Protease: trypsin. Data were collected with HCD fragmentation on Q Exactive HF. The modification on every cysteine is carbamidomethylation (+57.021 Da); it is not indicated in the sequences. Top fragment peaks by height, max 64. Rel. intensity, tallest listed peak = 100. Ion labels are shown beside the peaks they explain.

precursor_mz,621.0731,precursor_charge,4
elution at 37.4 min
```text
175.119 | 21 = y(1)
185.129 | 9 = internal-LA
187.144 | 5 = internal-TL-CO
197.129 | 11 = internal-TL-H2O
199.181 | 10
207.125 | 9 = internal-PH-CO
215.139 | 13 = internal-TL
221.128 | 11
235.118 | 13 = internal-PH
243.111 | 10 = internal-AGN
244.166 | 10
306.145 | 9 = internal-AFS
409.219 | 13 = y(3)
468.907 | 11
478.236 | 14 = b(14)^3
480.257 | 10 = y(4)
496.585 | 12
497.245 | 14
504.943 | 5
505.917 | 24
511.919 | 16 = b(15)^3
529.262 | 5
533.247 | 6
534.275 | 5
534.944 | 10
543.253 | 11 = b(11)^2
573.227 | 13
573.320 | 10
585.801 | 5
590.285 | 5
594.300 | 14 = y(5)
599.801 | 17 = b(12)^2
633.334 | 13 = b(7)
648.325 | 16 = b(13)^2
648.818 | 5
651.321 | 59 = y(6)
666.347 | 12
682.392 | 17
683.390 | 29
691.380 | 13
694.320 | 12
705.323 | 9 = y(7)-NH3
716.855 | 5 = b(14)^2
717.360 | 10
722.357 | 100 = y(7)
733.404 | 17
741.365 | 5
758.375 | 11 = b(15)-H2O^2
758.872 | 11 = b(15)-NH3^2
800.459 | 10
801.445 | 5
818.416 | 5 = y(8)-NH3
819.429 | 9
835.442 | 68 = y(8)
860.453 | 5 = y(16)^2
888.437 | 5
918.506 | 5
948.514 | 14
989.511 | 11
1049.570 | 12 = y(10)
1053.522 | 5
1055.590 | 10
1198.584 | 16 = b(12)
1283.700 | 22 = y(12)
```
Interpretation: KAFGASAEADHLPHTLLAGNAFSR
Est. probability: 0.99
Modified residues: none
Chemical formula: C110H169N33O33
Calculated monoisotopic mass: 2480.2561 Da
Precursor mass error: +2.9 ppm
Share of listed intensity explained: 61%
Bond coverage: 14 of 23
Neutral mass: 2480.263 Da